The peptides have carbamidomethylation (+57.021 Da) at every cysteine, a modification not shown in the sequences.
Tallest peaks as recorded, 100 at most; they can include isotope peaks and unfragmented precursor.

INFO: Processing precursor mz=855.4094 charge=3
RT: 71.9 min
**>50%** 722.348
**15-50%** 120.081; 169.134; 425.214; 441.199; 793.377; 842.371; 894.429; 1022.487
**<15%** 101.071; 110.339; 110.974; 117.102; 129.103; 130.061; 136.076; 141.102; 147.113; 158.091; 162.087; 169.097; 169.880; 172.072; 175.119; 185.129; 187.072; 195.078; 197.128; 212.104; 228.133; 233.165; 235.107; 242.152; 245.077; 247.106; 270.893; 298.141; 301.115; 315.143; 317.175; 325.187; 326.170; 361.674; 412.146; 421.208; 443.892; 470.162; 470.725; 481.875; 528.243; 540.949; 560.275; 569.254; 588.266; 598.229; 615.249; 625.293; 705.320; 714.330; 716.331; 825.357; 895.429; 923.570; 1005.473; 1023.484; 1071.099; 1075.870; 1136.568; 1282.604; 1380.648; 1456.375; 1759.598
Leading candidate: VQNGEWQPVEDFLQTAPAEYSR
Posterior probability: 0.99
Other contenders: nothing close
Modifications: none; Chemical formula: C114H166N30O38; Theoretical neutral mass: 2563.1979 Da; Intensity explained: 79%; Backbone bonds with an ion: 11 of 21; Order not shown by the fragments: V1-Q2, N3-E5, P8-L13, A18-E19, Y20-S21
Fragment assignments: 101.07 -> Q immonium, 120.08 -> F immonium, 136.08 -> Y immonium, 141.10 -> int. AP-CO, 158.09 -> y1-NH3, 169.10 -> int. AP, 169.13 -> int. PV-CO, 172.07 -> int. NG, 175.12 -> y1, 187.07 -> int. GE, 197.13 -> int. PV, 228.13 -> b2, 245.08 -> int. ED, 298.14 -> int. PAE, 301.12 -> int. NGE, 315.14 -> int. WQ, 325.19 -> int. QPV, 326.17 -> int. PVE, 361.67 -> y6 2+, 425.21 -> y3, 441.20 -> int. PVED, 528.24 -> b5, 588.27 -> int. PVEDF, 625.29 -> y5, 705.32 -> y6-NH3, 714.33 -> b6, 722.35 -> y6, 793.38 -> y7, 825.36 -> b7-NH3, 842.37 -> b7, 894.43 -> y8, 895.43 -> y8 isotope, 1005.47 -> y9-NH3, 1022.49 -> y9, 1023.48 -> y9 isotope, 1282.60 -> parent 2+, 1380.65 -> y12-NH3

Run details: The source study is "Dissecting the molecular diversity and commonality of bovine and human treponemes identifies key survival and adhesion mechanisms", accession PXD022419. Sample conditions: material: cell pellet. Proteolysis was carried out with trypsin. Data acquired on Q Exactive.